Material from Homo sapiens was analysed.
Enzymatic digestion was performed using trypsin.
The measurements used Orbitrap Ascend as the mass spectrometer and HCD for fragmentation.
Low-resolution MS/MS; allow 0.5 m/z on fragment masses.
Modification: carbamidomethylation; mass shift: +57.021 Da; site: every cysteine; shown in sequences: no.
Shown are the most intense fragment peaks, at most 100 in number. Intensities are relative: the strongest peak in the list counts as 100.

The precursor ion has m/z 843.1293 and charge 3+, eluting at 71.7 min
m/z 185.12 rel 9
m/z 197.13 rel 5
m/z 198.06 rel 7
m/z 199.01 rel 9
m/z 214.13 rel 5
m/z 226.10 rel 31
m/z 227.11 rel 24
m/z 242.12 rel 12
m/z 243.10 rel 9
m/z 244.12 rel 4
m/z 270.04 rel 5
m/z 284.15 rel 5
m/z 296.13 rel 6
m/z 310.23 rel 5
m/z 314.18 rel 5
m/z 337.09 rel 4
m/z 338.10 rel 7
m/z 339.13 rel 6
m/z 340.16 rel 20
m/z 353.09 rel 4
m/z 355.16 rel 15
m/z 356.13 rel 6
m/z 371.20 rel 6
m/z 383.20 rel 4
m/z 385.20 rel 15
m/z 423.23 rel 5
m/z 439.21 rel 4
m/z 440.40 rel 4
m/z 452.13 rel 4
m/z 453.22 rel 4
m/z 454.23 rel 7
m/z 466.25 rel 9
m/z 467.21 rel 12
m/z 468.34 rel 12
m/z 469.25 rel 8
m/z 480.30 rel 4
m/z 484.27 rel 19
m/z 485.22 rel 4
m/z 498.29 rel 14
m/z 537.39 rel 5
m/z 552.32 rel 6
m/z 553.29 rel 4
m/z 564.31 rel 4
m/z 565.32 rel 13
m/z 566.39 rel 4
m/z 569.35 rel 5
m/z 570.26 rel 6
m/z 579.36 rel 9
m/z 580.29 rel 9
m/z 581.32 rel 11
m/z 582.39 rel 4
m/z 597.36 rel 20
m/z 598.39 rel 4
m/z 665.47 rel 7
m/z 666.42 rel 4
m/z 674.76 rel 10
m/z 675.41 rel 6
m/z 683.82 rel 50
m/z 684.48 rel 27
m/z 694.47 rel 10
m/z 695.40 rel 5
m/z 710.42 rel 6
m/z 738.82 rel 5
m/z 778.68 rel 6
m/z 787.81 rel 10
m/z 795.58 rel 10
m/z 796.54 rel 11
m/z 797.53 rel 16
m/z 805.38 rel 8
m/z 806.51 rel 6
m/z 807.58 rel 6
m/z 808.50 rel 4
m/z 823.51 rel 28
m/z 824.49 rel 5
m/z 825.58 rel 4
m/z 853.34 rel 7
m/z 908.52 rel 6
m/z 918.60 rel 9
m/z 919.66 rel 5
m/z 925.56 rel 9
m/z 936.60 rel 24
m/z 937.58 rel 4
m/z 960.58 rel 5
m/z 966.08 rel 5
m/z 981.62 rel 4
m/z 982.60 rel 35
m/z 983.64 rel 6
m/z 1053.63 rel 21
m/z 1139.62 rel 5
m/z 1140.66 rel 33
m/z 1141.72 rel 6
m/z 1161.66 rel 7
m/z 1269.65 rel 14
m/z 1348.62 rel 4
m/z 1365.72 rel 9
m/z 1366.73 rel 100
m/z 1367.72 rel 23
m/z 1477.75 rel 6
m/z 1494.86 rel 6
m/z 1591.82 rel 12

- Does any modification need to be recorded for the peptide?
  Yes, it has a heavy SILAC label on R22.

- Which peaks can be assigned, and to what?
  y1 +R[+10.0083] (185.12), y2 +V (284.15), y3 +T (385.20), y4 +L (498.29), y5 +W (684.48), y6 +L (797.53), y7 +Q (925.56), y8 +G (982.60), y9 +A (1053.63), y10 +S (1140.66), y11 +E (1269.65), y12 +P (1366.73), y12^2+ (683.82), y13 +Q (1494.86), y14 +P (1591.82), y14^2+ (796.54), y17^2+ +PEL (966.08), b2 +QL (242.12), b3 +I (355.16), b4 +E (484.27), b5 +L (597.36), b7 +PE (823.51), b8 +L (936.60), b10 +PQ (1161.66), b10^2+ (581.32), y4-H2O (480.30), y13-NH3 (1477.75), b4-H2O (466.25), b4-NH3 (467.21), b5-H2O (579.36), b7-H2O (805.38), b8-H2O (918.60), a2 (214.13), a5 (569.35), b6 or b12^2+ (694.47), b4 iso1 (485.22), b5 iso1 (598.39), b7 iso1 (824.49), b8-H2O iso1 (919.66), b8 iso1 (937.58), y8 iso1 (983.64), y10 iso1 (1141.72), y12 iso1 (1367.72)

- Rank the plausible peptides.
  1. QLIELPELPQPESAGQLWLTVR[+10.0083] 0.99

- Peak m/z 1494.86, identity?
  m/z: 1494.86 | Ion: y13 | Description: the last 13 residues (QPESAGQLWLTVR), charge 1+

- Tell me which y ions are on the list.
  y1, y2, y3, y4, y5, y6, y7, y8, y9, y10, y11, y12, y13, y14 and y17.